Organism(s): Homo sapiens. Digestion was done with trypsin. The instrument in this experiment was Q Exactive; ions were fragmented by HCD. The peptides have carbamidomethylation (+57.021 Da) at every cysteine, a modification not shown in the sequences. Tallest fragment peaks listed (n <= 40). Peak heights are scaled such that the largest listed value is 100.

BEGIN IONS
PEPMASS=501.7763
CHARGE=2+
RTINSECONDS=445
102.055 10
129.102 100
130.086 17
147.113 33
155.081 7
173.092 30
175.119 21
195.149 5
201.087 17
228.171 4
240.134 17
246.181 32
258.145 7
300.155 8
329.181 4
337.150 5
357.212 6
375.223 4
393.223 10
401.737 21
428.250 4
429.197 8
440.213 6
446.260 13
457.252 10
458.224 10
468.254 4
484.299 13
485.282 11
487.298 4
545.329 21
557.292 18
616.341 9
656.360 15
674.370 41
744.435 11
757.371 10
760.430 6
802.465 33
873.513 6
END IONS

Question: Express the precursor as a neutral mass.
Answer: Evaluating 2 × (m/z − 1.00728) gives 1001.538 Da.

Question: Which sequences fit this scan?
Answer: AEKEVAEVK
Probability: 99%

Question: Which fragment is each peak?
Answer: 147.113: y(1) | 246.181: y(2) | 375.223: y(3) | 446.260: y(4) | 545.329: y(5) | 674.370: y(6) | 802.465: y(7) | 401.737: y(7)²⁺ | 201.087: b(2) | 329.181: b(3) | 458.224: b(4) | 557.292: b(5) | 757.371: b(7) | 129.102: y(1)-H2O | 130.086: y(1)-NH3 | 228.171: y(2)-H2O | 357.212: y(3)-H2O | 428.250: y(4)-H2O | 656.360: y(6)-H2O | 393.223: y(7)-NH3²⁺ | 457.252: y(8)-H2O²⁺ | 440.213: b(4)-H2O | 173.092: a(2) | 240.134: EK-H2O internal | 258.145: EK internal | 300.155: EVA internal | 429.197: EVAE internal | 102.055: immonium E

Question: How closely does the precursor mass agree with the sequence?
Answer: Error in ppm: -1.3 (calculated m/z 501.7769).